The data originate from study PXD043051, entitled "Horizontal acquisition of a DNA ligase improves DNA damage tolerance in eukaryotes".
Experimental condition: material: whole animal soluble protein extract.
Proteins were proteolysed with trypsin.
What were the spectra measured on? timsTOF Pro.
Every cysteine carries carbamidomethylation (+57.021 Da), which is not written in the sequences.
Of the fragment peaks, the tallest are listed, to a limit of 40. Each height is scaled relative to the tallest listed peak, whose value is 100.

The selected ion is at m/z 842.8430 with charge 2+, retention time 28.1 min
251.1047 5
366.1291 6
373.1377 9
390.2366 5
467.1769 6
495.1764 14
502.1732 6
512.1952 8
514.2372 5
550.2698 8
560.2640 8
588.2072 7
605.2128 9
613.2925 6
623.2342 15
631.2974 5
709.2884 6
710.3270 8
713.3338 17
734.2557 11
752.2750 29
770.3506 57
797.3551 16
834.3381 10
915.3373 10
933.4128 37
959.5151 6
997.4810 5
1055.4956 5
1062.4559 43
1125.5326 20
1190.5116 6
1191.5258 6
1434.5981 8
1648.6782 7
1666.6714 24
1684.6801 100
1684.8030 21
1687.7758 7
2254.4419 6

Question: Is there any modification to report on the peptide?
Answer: None.

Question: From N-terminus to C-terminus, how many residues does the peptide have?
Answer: Its length is 14 residues.

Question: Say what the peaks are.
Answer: 390.2366 [y(4)]; 550.2698 [y(5) +C]; 713.3338 [y(6) +Y]; 770.3506 [y(7) +G]; 933.4128 [y(8) +Y]; 1062.4559 [y(9) +E]; 1190.5116 [y(10) +Q]; 1434.5981 [y(12) +DE]; 251.1047 [b(2) +YS]; 366.1291 [b(3) +D]; 495.1764 [b(4) +E]; 623.2342 [b(5) +Q]; 752.2750 [b(6) +E]; 915.3373 [b(7) +Y]; 709.2884 [y(12)-NH3 2+]; 605.2128 [b(5)-H2O]; 734.2557 [b(6)-H2O]; 467.1769 [a(4)]; 834.3381 [parent-NH3 2+]; 1684.6801 [parent]; 373.1377 [internal-DEQ]

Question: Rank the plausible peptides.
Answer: YSDEQEYGYCAATK
ID confidence: firm, 99%

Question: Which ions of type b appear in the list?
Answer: b2, b3, b4, b5, b6 and b7.

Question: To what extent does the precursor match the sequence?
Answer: Calculated m/z 842.8434 implies an error of -0.5 ppm.

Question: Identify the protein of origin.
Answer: Erythromycin esterase (XAT740_LOCUS56455, A0A816F5L1, Adineta ricciae), residues 186 to 199; number of other genes with the same peptide: 7.